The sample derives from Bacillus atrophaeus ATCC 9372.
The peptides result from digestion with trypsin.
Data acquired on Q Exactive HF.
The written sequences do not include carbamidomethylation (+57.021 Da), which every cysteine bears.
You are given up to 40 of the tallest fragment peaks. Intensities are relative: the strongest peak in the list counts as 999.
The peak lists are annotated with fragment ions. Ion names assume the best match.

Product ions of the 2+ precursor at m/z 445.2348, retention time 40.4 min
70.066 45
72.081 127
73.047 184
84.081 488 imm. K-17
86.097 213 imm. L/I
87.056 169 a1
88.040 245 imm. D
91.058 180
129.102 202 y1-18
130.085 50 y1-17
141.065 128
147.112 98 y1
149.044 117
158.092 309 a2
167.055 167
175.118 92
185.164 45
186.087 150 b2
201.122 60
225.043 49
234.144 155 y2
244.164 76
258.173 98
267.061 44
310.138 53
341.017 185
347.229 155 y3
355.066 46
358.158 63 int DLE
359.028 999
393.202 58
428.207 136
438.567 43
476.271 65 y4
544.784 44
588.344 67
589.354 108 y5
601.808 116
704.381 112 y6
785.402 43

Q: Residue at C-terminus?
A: Lysine, K.

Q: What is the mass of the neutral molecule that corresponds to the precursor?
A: It is 888.455 Da, since (m/z − 1.00728) × 2 gives that value.

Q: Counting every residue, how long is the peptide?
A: 8 residues.

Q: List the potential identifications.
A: NADLELSK
Confidence: 99%

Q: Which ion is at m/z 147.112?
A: At m/z 147.112: y1, corresponding to the last residue (K), charge 1+.

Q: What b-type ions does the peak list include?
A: b2.

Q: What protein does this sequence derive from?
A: Glutamine synthetase (BATR1942_06540, A0ABM5LWZ5), residues 262 to 269.